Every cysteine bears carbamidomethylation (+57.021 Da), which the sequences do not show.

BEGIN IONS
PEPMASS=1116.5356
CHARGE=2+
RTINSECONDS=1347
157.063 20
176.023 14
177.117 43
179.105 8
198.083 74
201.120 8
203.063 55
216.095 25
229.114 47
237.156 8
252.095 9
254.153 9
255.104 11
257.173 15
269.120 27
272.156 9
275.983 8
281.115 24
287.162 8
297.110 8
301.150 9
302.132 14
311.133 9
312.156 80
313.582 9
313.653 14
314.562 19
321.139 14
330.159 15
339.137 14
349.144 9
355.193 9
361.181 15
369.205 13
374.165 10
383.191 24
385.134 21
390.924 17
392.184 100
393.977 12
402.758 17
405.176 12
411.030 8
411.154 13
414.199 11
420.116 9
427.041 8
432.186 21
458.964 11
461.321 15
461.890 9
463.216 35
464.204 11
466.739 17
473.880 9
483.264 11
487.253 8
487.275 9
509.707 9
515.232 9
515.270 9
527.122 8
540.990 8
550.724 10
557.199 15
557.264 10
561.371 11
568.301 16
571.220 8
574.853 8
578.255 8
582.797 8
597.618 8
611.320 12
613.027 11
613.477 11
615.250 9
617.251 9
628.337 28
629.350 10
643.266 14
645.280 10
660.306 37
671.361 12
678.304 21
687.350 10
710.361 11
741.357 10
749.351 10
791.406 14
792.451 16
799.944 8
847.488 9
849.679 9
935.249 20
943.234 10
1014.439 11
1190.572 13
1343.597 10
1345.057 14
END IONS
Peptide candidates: {"DLYANTVLSGGTTM[+15.9949]YPGIADR as its M+1 isotope": "about even, 60%", "anything else": "about even, 40%"}
Labelled peaks: b3 392.184; b2 229.114; b4 463.216; y6 628.337; internal-GGT 216.095; b6 678.304; y3 361.181; y7 791.406; y12-CH4SO 1190.572; b3-H2O 374.165; a2 201.120

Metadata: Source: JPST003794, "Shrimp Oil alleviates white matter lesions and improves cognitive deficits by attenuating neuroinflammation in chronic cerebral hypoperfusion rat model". Rat brain tissue protein extraction and tryptic digestion for shotgun LC-MS/MS proteomics. Sample conditions: organism: Rattus norvegicus; material: brain; group: V. Enzymatic digestion was performed using trypsin.